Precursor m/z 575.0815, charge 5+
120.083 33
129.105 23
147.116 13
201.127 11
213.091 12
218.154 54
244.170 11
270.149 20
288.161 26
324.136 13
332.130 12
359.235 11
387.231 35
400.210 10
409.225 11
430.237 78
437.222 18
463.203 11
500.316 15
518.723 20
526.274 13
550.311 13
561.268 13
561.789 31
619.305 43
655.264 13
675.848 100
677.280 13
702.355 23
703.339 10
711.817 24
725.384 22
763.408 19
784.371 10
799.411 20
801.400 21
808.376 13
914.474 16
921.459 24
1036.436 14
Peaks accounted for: 147.116 (y1), 218.154 (y2), 430.237 (y4), 914.474 (y8), 526.274 (y9^2), 561.789 (y10^2), 619.305 (y11^2), 675.848 (y12^2), 725.384 (y13^2), 129.105 (y1-H2O), 201.127 (y2-NH3), 213.091 (PD internal), 324.136 (DAH internal), 437.222 (LDAH internal)
Hits:
- [Acetyl]-HPDKIC[Carbamidomethyl]DQISDAVLDAHLQQDPDAK (probable)
Chemical formula: C121H191N35O44S | Calculated mass: 2870.3505 Da | Error: +7.2 ppm | Explained intensity: 50% | Protein: S-adenosylmethionine synthase isoform type-2 (MAT2A, P31153) | Protein positions: 29-53

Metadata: The sample comes from Homo sapiens. Fragmentation | HCD.